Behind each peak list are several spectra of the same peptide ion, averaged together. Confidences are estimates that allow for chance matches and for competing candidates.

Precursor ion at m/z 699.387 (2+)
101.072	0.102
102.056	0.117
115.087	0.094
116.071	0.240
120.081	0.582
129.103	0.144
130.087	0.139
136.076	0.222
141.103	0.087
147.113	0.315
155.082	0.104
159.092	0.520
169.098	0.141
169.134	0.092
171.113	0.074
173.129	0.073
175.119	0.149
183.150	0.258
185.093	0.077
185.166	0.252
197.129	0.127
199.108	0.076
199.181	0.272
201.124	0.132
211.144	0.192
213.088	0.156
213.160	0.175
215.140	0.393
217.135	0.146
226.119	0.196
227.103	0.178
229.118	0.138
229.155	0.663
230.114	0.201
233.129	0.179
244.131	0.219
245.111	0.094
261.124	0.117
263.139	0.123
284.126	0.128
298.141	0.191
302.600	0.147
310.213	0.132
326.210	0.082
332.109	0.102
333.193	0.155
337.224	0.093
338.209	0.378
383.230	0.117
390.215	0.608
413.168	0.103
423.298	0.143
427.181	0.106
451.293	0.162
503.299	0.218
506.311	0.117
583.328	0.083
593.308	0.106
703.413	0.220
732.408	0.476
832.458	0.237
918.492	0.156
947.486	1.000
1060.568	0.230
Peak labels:
147.113: y1 +K
333.193: y2 +W
390.215: y3 +G
503.299: y4 +I
703.413: y6 +SL
832.458: y7 +E
947.486: y8 +D
1060.568: y9 +I
338.209: b3 +E[-18.0106]LL
451.293: b4 +I
129.103: y1-H2O
130.087: y1-NH3
197.129: a2
310.213: a3
423.298: a4
332.109: int DES
102.056: imm(E)
159.092: imm(W)
Assignment: E[-18.0106]LLIDESLIGWK (99%)
Modifications: cyclisation to pyroglutamate on E1; Chemical formula: C66H104N14O19; Matched intensity: 38%; Cleavages seen: 8 of 11; Species: Escherichia coli; Order not shown by the fragments: E1-L3, S7-L8

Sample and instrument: The biological material was derived from Escherichia coli. Fragmentation by HCD.